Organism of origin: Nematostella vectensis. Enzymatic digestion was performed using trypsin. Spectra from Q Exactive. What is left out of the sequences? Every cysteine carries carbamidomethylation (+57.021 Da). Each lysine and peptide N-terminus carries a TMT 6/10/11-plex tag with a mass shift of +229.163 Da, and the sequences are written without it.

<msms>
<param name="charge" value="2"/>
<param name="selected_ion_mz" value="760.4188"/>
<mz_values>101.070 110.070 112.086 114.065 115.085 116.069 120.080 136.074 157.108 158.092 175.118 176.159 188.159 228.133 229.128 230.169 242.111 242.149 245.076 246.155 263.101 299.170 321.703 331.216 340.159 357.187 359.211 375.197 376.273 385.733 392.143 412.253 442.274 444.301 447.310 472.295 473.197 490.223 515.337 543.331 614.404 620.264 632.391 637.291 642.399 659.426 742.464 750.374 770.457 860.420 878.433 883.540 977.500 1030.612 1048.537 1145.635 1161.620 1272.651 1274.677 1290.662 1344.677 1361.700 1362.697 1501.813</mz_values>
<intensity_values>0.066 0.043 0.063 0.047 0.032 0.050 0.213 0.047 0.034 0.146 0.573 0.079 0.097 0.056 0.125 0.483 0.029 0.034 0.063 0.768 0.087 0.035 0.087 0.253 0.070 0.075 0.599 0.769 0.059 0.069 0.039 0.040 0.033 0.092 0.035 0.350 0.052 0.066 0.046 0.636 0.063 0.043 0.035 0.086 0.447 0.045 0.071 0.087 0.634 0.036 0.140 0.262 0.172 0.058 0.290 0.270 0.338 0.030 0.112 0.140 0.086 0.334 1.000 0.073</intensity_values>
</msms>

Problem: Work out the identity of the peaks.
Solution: {"y1 +R": 175.12, "y2 +A": 246.16, "y3 +E": 375.20, "y4 +D": 490.22, "y5 +F": 637.29, "y6 +I": 750.37, "y7 +Q": 878.43, "y8 +V": 977.50, "y9 +A": 1048.54, "y10 +L": 1161.62, "b1 +E": 359.21, "b2 +L": 472.30, "b3 +A": 543.33, "b4 +V": 642.40, "b5 +Q": 770.46, "b6 +I": 883.54, "b7 +F": 1030.61, "b8 +D": 1145.64, "b9 +E": 1274.68, "y1-H2O": 157.11, "y1-NH3": 158.09, "y2-NH3": 229.13, "y3-H2O": 357.19, "y4-NH3": 473.20, "y5-NH3": 620.26, "y7-H2O": 860.42, "a1": 331.22, "a2": 444.30, "a3": 515.34, "a4": 614.40, "a5": 742.46, "internal VQ": 228.13, "internal QI": 242.15, "internal DE": 245.08, "internal FD": 263.10, "internal AVQ": 299.17, "internal FDE": 392.14, "internal LAVQ": 412.25, "immonium Q": 101.07, "immonium R-NH3": 112.09, "immonium F": 120.08, "tag ion": 230.17}

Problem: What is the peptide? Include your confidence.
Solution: ELAVQIFDEAR - 0.99